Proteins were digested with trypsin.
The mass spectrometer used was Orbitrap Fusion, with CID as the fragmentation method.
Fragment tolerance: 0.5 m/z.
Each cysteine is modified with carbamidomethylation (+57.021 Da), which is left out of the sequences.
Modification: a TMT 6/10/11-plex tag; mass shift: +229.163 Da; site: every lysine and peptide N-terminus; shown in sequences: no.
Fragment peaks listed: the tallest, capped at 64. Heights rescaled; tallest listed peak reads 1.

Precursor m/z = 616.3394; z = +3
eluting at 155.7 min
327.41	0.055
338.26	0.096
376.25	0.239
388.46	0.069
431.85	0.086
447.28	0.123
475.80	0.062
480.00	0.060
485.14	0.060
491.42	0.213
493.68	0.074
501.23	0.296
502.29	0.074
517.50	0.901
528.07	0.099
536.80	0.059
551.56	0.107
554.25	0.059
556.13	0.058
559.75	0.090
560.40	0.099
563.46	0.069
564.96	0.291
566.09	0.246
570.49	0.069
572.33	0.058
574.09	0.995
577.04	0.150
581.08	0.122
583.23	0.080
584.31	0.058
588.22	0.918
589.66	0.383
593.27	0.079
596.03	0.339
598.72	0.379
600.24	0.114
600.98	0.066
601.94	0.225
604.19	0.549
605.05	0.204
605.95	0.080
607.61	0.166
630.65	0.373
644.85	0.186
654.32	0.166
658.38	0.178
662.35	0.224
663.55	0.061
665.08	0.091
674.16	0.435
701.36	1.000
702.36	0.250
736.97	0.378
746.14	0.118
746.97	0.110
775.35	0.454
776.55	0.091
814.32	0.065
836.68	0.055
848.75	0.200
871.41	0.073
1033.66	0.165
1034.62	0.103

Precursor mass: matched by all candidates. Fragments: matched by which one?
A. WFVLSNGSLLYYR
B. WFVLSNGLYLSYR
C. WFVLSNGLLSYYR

It is C, WFVLSNGLLSYYR.

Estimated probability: 0.99
Peak labels: y2 338.26, y8(2+) 493.68, y3 501.23, y3 iso1 502.29, b7(2+) 517.50, y9(2+) 536.80, b8-H2O(2+) 564.96, b8(2+) 574.09, y4 588.22, y10(2+) 593.27, b9(2+) 630.65, b3 662.35, b10-H2O(2+) 665.08, b10(2+) 674.16, y5 701.36, y5 iso1 702.36, b4 775.35, b4 iso1 776.55, y6 814.32, y7 871.41, b7 1033.66, b7 iso1 1034.62